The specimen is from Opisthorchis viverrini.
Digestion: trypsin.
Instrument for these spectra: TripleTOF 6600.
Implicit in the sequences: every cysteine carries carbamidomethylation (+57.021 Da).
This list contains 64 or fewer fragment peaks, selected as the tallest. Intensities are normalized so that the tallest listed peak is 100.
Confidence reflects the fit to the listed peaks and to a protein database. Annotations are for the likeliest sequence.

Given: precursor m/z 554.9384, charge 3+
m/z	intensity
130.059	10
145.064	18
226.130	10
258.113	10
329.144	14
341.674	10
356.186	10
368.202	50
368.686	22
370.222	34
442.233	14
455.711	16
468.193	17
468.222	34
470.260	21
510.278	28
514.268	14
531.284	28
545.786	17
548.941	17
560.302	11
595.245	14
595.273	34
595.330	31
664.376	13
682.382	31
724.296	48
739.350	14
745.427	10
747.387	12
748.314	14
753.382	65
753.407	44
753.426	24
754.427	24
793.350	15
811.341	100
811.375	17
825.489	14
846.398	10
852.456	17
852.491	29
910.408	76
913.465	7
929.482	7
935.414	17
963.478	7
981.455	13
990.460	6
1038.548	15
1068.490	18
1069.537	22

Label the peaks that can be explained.
595.273 is y4 | 724.296 is y5 +E | 811.341 is y6 +S | 910.408 is y7 +V | 455.711 is y7²⁺ | 981.455 is y8 +A | 1068.490 is y9 +S | 370.222 is b3 +NRV | 595.330 is b5 +PQ | 753.407 is b7 +SA | 852.456 is b8 +V | 470.260 is b9²⁺ +S | 793.350 is y6-H2O | 368.202 is b7-H2O²⁺ | 368.686 is b7-NH3²⁺ | 548.941 is precursor-H2O³⁺

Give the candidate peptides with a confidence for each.
  NRVPQSAVSEWM[Oxidation]SR [firm, 99%]

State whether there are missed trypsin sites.
1 in total, after R2.

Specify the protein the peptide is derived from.
EF hand (X801_10519, A0A1S8WGY9), residues 47 to 60; number of other genes with the same peptide: 2.

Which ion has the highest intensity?
The ion y6 accounts for m/z 811.341: the last 6 residues (SEWMSR), charge 1+.

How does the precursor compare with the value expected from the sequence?
Error -0.6 ppm vs. calculated m/z 554.9387.